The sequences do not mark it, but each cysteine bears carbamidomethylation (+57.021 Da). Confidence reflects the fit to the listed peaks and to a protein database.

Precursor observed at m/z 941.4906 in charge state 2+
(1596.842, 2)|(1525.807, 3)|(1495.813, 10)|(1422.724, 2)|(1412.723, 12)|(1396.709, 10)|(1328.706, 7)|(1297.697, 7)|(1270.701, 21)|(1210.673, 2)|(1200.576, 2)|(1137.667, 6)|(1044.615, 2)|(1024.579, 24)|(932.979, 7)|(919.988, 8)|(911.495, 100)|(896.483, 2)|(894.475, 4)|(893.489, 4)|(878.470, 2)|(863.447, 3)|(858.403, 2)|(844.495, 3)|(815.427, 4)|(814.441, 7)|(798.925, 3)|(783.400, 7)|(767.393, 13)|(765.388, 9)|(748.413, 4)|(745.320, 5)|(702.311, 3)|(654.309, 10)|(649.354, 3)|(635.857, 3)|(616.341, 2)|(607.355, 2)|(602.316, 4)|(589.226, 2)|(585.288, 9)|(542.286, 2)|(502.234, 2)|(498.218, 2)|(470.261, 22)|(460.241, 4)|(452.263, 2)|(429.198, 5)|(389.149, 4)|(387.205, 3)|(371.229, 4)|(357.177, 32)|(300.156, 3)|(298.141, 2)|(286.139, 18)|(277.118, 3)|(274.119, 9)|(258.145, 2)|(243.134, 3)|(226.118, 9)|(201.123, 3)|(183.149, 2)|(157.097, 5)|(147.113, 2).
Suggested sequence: (+43.01)-LEALDCILPPTRPTDK (99%)
Elemental formula: C81H136N22O27S
Explained intensity: 64%
Precursor neutral mass: 1880.967 Da
Order not shown by the fragments: P10-T11, P13-D15
What each peak is:
y1: 147.11
b1: 157.10
a2: 258.15
b2: 286.14
int. ALD: 300.16
b3: 357.18
int. CIL: 387.21
int. LDC: 389.15
int. EALD: 429.20
int. PPTR: 452.26
y4: 460.24
b4: 470.26
int. LDCI: 502.23
b5: 585.29
y5: 616.34
y11 2+: 649.35
b6: 745.32
y14 2+: 798.93
y7: 814.44
b7: 858.40
y15 2+: 863.45
y8-H2O: 893.49
y8-NH3: 894.48
y8: 911.50
parent-NH3 2+: 932.98
y9: 1024.58
y10: 1137.67
y11: 1297.70
y12: 1412.72
y13: 1525.81
y14: 1596.84

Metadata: Sample: Homo sapiens. The sample: strain: NB4; material: cells; medium: RPMI-1640; method: label-free nanoLC-MS/MS, Q Exactive, Top10 HCD. Fragmented by HCD.